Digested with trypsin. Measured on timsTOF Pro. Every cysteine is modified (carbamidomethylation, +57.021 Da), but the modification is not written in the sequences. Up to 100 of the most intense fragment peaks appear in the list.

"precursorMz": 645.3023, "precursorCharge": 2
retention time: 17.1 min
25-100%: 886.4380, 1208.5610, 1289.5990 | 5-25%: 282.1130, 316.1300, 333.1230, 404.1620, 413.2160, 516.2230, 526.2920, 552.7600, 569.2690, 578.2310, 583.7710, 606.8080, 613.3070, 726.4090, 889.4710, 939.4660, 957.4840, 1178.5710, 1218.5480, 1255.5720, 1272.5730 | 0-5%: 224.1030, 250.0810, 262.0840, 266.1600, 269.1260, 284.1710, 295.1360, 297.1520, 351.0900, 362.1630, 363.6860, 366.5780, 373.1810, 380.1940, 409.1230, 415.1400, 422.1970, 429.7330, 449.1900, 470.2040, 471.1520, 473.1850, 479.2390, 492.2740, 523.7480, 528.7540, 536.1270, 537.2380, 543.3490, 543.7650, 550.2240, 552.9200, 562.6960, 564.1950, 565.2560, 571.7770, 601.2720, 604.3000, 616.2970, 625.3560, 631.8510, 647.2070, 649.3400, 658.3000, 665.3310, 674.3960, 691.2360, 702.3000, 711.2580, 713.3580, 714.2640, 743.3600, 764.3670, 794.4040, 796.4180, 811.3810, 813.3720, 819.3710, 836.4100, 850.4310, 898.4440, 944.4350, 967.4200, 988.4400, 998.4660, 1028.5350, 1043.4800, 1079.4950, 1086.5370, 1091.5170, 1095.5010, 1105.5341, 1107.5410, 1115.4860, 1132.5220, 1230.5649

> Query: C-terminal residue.
K (lysine).

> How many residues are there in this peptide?
A total of 11 residues.

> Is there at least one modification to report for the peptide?
Yes, the peptide carries oxidation on M3.

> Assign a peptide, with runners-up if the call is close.
ANM(ox)ACSLIEHK
Posterior probability: 99%
Other candidates: none

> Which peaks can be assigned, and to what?
266.1600 (y2-18) | 269.1260 (b3-64) | 284.1710 (y2) | 333.1230 (b3) | 380.1940 (int IEH) | 404.1620 (b4) | 413.2160 (y3) | 479.2390 (y8(2+)) | 526.2920 (y4) | 543.7650 (y9-18(2+)) | 552.7600 (y9(2+)) | 564.1950 (b5) | 601.2720 (y10-17(2+)) | 726.4090 (y6) | 886.4380 (y7) | 939.4660 (y8-18) | 957.4840 (y8) | 988.4400 (b9-18) | 1079.4950 (b10-64) | 1218.5480 (y10) | 1289.5990 (precursor)

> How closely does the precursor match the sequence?
The theoretical m/z is 645.3025, which gives an error of -0.3 ppm.

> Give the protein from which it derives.
Large ribosomal subunit protein bL17 (rplQ, A5FN14), residues 22 to 32.

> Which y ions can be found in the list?
y2, y3, y4, y6, y7, y8, y9 and y10.